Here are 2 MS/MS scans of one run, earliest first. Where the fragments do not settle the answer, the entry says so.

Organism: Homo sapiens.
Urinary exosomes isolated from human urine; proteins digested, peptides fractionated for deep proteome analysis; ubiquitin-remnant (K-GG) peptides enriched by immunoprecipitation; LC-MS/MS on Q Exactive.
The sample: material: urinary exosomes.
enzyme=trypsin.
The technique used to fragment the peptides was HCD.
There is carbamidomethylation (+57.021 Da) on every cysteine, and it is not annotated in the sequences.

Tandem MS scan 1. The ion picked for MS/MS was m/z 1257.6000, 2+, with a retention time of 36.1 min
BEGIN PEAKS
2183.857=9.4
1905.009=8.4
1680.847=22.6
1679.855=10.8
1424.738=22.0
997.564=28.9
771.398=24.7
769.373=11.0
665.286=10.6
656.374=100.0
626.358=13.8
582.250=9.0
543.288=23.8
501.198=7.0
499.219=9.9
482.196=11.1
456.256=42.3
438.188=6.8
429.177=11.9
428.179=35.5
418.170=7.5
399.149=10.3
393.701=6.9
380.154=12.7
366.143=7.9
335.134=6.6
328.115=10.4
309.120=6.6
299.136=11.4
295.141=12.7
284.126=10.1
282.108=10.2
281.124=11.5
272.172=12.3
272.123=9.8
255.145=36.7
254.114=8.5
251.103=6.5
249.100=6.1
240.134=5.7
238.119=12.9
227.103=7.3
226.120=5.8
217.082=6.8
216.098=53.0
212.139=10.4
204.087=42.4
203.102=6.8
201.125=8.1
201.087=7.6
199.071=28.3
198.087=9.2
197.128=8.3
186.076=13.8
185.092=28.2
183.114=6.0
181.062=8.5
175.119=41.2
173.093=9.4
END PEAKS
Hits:
* EATNTTSEPSAPSQDLLDLSPSPR picked at isotope +1 [45%]
* EATN(+0.98)TTSEPSAPSQDLLDLSPSPR [40%]
Source protein: TOM1-like protein 1 (TOM1L1, O75674)
Identified fragments, taking the likeliest candidate: 173.093: a(2) | 175.119: y(1) | 183.114: LS-H2O internal | 185.092: PS internal | 198.087: TN-H2O internal | 199.071: SE-H2O internal | 201.087: b(2) | 201.125: LS internal | 203.102: TT internal | 216.098: TN internal | 217.082: SE internal | 227.103: EP internal | 254.114: SPS-H2O internal | 255.145: y(2)-NH3 | 272.123: SPS internal | 272.172: y(2) | 284.126: b(3)-H2O | 399.149: b(4)-NH3 | 428.179: PSQD internal | 456.256: y(4) | 499.219: b(5)-H2O | 543.288: y(5) | 656.374: y(6) | 771.398: y(7) | 997.564: y(9) | 1424.738: y(13) | 1679.855: y(16) | 1680.847: y(16) isotope

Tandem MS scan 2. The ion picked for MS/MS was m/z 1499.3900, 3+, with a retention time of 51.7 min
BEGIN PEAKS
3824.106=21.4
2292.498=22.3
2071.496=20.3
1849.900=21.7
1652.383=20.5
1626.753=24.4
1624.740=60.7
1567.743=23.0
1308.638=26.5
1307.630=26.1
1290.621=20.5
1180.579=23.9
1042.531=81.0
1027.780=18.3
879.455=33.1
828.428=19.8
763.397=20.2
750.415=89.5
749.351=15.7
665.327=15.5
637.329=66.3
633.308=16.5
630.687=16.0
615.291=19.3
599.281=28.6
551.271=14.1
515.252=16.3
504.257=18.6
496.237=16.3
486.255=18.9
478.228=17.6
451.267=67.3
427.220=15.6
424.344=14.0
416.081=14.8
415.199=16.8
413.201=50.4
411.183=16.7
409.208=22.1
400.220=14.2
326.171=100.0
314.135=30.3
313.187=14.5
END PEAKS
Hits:
* SPIDTFPTDPIKESSWPQGFGQLTQLGMEQHYELGEYIR picked at isotope +1 [55%]
Identified fragments: 314.135: PTD internal | 326.171: PID internal | 400.220: GQLT internal | 413.201: b(4) | 427.220: PIDT internal | 451.267: y(3) | 496.237: b(5)-H2O | 615.291: PQGFGQ internal | 637.329: y(5) | 750.415: y(6) | 879.455: y(7) | 1042.531: y(8) | 1290.621: y(10)-NH3 | 1307.630: y(10) | 1308.638: y(10) isotope | 1567.743: y(12) | 1624.740: y(13)